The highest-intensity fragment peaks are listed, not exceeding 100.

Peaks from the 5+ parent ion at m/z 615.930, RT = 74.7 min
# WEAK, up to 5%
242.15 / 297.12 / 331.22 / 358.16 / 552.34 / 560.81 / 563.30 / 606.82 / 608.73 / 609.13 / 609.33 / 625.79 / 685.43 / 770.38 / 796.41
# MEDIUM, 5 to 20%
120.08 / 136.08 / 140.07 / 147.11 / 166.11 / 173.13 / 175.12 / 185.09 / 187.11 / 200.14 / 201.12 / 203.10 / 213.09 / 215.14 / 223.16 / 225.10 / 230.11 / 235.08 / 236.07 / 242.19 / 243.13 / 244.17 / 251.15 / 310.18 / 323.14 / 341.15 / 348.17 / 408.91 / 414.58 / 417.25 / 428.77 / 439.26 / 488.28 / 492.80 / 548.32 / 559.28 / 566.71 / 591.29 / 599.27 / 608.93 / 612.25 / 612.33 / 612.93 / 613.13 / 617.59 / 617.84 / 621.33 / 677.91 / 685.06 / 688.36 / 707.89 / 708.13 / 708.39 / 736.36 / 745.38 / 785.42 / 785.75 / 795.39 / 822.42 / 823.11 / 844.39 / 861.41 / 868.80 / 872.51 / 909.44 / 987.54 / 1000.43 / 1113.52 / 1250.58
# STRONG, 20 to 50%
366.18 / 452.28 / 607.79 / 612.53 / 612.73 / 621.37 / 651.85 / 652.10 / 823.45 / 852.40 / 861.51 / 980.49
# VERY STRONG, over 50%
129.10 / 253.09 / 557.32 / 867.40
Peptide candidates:
- ETQLHLDDALRGQEDLKEQLAIVERR, probability 0.90
Modifications: none
Molecular formula: C130H219N41O45
Matched intensity: 35%
Precursor neutral mass: 3074.614 Da
Residues whose order the peaks leave open: E1-L4, D7-A9, L10-D15, L20-E24
Matched peaks: 175.12 = y1, 331.22 = y2, 166.11 = y2 2+, 428.77 = y7 2+, 492.80 = y8 2+, 557.32 = y9 2+, 621.37 = y10 2+, 414.58 = y10 3+, 677.91 = y11 2+, 452.28 = y11 3+, 685.06 = y17 3+, 785.42 = y20 3+, 823.11 = y21 3+, 868.80 = y22 3+, 861.41 = b15 2+, 548.32 = y9-H2O 2+, 213.09 = b2-H2O, 341.15 = b3-H2O, 591.29 = b5-H2O, 852.40 = b15-H2O 2+, 909.44 = b16-NH3 2+, 203.10 = a2, 612.33 = precursor-H2O 5+, 612.53 = precursor-NH3 5+, 358.16 = int(EDL), 366.18 = int(HLD), 612.73 = precursor-NH3 5+ isotope, 612.93 = precursor-NH3 5+ 2nd isotope, 613.13 = precursor-NH3 5+ 3rd isotope, 785.75 = y20 3+ isotope, 823.45 = y21 3+ isotope

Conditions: Biological source: Homo sapiens. Cleavage enzyme: trypsin. The method of fragmentation was HCD.